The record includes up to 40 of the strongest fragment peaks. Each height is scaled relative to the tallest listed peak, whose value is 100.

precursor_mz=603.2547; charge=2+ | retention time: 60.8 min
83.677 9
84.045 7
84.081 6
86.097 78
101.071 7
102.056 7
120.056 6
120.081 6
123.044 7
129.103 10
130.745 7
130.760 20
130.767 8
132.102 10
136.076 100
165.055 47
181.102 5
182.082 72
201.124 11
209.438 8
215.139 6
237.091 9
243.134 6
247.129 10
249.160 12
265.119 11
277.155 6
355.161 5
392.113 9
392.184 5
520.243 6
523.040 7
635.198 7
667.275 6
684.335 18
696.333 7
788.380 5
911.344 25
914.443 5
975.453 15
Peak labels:
  84.045 E-H2O immonium
  86.097 L/I immonium
  101.071 Q immonium
  102.056 E immonium
  136.076 Y immonium
  182.082 y1
  249.160 a2
  277.155 b2
  392.113 int M[+15.9949]ED
  392.184 b3
  520.243 b4
  667.275 b5
  911.344 b7
ID: YLDQM[+15.9949]EDLY
Posterior probability: 99%
Modified residues: oxidation on M5
Elemental formula: C53H76N10O20S
Bond coverage: 6 of 8
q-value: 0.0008
Residues whose order the peaks leave open: Y1-L2, E6-D7

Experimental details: Taxonomy: Homo sapiens. Experimental condition: material: leukemic blasts; clinical group: acute myeloid leukemia; extract: MHC class I peptides. The peptides under study were measured in the absence of a protease digestion step. Measured on Q Exactive HF.